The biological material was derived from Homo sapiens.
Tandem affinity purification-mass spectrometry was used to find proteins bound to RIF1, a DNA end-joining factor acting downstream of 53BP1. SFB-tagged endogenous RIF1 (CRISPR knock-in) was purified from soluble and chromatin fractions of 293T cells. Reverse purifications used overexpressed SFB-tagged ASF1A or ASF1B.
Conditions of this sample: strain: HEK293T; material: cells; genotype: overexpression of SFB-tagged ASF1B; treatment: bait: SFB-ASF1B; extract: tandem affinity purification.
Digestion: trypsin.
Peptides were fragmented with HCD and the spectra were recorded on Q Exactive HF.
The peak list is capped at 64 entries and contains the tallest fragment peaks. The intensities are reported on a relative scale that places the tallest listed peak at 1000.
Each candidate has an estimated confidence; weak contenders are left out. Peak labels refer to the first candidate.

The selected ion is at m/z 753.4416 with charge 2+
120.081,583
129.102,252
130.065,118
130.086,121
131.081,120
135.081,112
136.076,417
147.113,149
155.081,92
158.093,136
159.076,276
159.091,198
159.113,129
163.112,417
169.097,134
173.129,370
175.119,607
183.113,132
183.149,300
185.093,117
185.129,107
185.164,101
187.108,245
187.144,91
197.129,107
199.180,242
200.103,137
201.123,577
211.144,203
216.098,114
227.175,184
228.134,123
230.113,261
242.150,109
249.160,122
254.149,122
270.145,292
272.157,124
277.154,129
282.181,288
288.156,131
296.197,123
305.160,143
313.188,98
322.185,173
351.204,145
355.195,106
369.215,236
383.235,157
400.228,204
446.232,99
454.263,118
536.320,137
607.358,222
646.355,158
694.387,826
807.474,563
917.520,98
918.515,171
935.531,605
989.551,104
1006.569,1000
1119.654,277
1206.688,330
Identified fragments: 120.081 immonium F, 131.081 int. SA-CO, 158.093 y(1)-NH3, 159.076 int. SA, 159.113 a(2), 169.097 b(2)-H2O, 173.129 int. SL-CO, 175.119 y(1), 183.113 int. SL-H2O, 185.129 int. LA, 187.108 b(2), 200.103 int. AQ, 201.123 int. SL, 242.150 int. QL, 270.145 int. SLS-H2O, 282.181 b(3)-H2O, 288.156 int. SLS, 305.160 y(2)-NH3, 313.188 int. LAQ, 322.185 y(2), 369.215 b(4)-H2O, 536.320 y(4), 607.358 y(5), 694.387 y(6), 807.474 y(7), 917.520 y(8)-H2O, 918.515 y(8)-NH3, 935.531 y(8), 989.551 y(9)-NH3, 1006.569 y(9), 1119.654 y(10), 1206.688 y(11)
ID: VSLSLAQLSATIFR
How sure: 99%
Calculated monoisotopic mass: 1504.8613 Da; Precursor error: +4.9 ppm; Intensity explained: 64%; Cleavages seen: 11 of 13; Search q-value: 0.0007; Protein match: Importin-4 (IPO4, Q8TEX9); Position in protein: 96-109; Protein's organism: Homo sapiens; Specificity: one end was not made by the enzyme; Stretches of unproven order: V1-S2, T11-I12